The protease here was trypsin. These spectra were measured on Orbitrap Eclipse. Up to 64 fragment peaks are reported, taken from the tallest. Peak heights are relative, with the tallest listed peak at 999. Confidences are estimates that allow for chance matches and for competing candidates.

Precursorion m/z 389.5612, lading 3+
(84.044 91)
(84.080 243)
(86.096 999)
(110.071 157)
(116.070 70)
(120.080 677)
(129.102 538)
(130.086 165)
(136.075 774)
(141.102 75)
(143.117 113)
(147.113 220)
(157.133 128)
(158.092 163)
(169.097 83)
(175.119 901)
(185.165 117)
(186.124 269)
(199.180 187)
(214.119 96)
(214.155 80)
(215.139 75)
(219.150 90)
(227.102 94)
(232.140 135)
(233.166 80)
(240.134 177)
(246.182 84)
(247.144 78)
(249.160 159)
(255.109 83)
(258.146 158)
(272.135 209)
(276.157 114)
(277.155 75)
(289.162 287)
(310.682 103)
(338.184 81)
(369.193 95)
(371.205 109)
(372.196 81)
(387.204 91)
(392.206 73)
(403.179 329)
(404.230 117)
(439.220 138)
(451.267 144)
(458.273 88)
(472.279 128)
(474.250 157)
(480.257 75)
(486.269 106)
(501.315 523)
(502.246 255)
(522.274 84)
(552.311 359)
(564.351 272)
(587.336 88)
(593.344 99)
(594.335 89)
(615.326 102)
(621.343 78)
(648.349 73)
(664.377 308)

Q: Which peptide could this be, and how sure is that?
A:
1) QKFVYIVNR - 0.99

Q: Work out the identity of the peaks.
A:
m/z 175.12: y1
m/z 289.16: y2
m/z 501.32: y4
m/z 664.38: y5
m/z 404.23: b3
m/z 158.09: y1-NH3
m/z 272.14: y2-NH3
m/z 371.21: y3-NH3
m/z 240.13: b2-NH3
m/z 120.08: b2-H2O++
m/z 387.20: b3-NH3
m/z 486.27: b4-NH3
m/z 648.35: b5-H2O
m/z 186.12: VN-CO internal
m/z 214.12: VN internal
m/z 219.15: FV-CO internal
m/z 247.14: FV internal
m/z 249.16: YI-CO internal
m/z 277.16: YI internal
m/z 84.04: immonium Q-NH3
m/z 84.08: immonium K-NH3
m/z 86.10: immonium L/I
m/z 136.08: immonium Y